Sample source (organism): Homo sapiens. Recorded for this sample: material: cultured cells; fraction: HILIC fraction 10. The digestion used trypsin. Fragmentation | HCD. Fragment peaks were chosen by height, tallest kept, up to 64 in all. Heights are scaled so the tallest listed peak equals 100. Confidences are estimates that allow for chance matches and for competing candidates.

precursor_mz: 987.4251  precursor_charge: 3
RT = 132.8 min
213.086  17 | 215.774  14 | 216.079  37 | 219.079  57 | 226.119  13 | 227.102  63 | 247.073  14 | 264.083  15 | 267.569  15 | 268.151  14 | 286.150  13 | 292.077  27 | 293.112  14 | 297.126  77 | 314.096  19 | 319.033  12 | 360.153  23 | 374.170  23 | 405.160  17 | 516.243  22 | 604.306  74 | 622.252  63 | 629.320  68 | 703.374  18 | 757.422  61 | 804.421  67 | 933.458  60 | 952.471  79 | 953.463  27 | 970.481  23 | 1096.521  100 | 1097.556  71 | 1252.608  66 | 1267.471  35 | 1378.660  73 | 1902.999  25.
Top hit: C[Carbamidomethyl]MIQDMFDPEFYMGVYETVNQNTK (very likely)
Chemical formula: C129H190N30O42S4 | Theoretical neutral mass: 2959.2537 Da | Precursor error: -0.1 ppm | Species: Homo sapiens | Measured neutral mass: 2959.253 Da
Fragment assignments: 604.31 [y5]; 703.37 [y6 +V]; 804.42 [y7 +T]; 933.46 [y8 +E]; 1096.52 [y9 +Y]; 1252.61 [y11 +GV]; 292.08 [b2 +C[Carbamidomethyl]M]; 405.16 [b3 +I]; 1267.47 [b10]; 264.08 [a2]; 360.15 [internal FDP]; 374.17 [internal PEF]